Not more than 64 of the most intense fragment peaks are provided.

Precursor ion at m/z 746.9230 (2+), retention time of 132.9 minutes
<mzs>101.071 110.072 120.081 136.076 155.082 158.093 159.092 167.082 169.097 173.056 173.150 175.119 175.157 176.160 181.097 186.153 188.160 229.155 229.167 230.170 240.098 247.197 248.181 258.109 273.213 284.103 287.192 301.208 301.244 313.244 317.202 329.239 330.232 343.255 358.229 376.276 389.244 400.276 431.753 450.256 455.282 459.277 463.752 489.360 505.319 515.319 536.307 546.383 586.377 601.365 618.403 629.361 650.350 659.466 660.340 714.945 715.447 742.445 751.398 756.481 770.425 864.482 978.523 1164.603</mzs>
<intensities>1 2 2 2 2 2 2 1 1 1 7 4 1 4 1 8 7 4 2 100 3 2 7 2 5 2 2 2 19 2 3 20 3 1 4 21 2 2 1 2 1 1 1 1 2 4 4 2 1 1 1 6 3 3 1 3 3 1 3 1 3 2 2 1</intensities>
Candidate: (tmt)-VWNLTNC(cam)K(tmt)
Confidence: confident
Molecular formula: C61[13C]8H111N15[15N]2O17S
Precursor error: +2.7 ppm
Bond coverage: 7 of 7
From protein: Receptor of activated protein kinase C (EHUX00137_LOCUS44267, R1BX73)
Peak labels:
230.170  whole tag
376.276  y1+
329.239  b1+
301.244  a1+
629.361  b3+
536.307  y2+
515.319  b2+
650.350  y3+
751.398  y4+
159.092  imm W
978.523  y6+
864.482  y5+
601.365  a3+
1164.603  y7+
742.445  b4+

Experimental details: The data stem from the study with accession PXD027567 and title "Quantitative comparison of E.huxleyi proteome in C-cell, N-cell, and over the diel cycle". The biological material was derived from Emiliania huxleyi. The protease here was trypsin. Instrument = Q Exactive HF; fragmentation = HCD.